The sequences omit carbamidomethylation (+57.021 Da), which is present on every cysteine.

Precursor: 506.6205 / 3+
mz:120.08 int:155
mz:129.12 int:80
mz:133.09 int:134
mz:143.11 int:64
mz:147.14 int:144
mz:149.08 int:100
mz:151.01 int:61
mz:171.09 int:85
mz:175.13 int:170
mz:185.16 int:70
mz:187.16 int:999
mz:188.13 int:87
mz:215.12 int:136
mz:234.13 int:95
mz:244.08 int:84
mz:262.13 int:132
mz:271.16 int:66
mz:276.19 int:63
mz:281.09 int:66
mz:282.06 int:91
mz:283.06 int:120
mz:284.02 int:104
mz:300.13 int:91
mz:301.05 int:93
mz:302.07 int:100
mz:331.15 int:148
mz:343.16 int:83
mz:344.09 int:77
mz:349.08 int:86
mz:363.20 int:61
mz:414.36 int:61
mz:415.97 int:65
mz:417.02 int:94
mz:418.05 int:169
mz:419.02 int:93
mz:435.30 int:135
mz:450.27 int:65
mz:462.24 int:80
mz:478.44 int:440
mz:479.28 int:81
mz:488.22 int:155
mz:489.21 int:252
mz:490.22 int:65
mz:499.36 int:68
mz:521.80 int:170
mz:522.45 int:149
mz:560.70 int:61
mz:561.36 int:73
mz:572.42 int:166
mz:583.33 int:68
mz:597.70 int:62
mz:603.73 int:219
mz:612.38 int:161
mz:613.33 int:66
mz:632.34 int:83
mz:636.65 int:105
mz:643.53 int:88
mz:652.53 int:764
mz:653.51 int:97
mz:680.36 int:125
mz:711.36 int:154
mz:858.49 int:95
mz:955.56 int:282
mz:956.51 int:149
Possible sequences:
- TLCTSPFVLRPVK | confident, 99%
Modified residues: only the fixed ones; Elemental formula: C69H116N18O18S; Calculated mass: 1516.8436 Da; Precursor error: -2.6 ppm; Intensity explained: 49%; Backbone bonds with an ion: 10 of 12; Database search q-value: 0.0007; Observed mass: 1516.840 Da
Peak annotations: 147.14 [y1]; 343.16 [y3]; 499.36 [y4]; 612.38 [y5]; 711.36 [y6]; 858.49 [y7]; 955.56 [y8]; 478.44 [y8++]; 521.80 [y9++]; 572.42 [y10++]; 652.53 [y11++]; 215.12 [b2]; 331.15 [b6++]; 129.12 [y1-H2O]; 643.53 [y11-H2O++]; 187.16 [a2]; 120.08 [F immonium]; 613.33 [y5 13C]; 956.51 [y8 13C]

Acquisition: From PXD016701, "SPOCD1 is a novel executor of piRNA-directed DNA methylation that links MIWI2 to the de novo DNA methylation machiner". This sample is of Mus musculus origin. Recorded for this sample: material: foetal testis; time: embryonic day 16.5; genotype: Spocd1 HA-tagged (Spocd1HA/+); treatment: benzonase; extract: anti-HA immunoprecipitation. The digestion used trypsin. Instrument: Orbitrap Fusion Lumos, HCD. Expect fragment mass errors of up to 0.5 m/z.